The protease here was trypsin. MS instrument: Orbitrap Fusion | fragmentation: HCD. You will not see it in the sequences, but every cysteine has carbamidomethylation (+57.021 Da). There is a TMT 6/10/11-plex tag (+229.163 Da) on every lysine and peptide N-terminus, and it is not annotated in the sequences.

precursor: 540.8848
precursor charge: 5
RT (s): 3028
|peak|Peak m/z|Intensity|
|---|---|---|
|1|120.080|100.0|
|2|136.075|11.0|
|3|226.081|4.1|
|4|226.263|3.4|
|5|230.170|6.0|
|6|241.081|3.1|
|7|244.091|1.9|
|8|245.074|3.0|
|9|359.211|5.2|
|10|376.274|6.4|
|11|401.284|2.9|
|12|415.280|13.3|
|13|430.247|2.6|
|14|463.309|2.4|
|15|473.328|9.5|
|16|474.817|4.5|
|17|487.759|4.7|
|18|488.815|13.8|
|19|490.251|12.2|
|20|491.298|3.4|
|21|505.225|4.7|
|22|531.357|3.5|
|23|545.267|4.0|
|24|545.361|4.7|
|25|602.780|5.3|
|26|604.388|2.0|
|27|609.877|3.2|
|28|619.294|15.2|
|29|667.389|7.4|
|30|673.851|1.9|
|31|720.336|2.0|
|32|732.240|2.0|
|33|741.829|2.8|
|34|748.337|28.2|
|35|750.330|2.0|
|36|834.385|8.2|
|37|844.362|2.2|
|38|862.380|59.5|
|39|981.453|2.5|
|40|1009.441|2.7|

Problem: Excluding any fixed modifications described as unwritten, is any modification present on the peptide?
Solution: No, nothing to report.

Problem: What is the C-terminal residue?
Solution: The residue is lysine (K).

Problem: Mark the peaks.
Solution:
y1: 376.274
y2: 473.328
y5++: 430.247
y6++: 487.759
y7++: 545.267
y8++: 602.780
y10++: 741.829
b3++: 415.280
b4++: 488.815
b5++: 545.361
b6++: 609.877
b7++: 667.389
internal ED: 245.074
internal FLED: 505.225
immonium F: 120.080
immonium Y: 136.075
intact tag: 230.170

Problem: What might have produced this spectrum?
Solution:
#1 LKEFLEDYDDDRDDPK | 0.99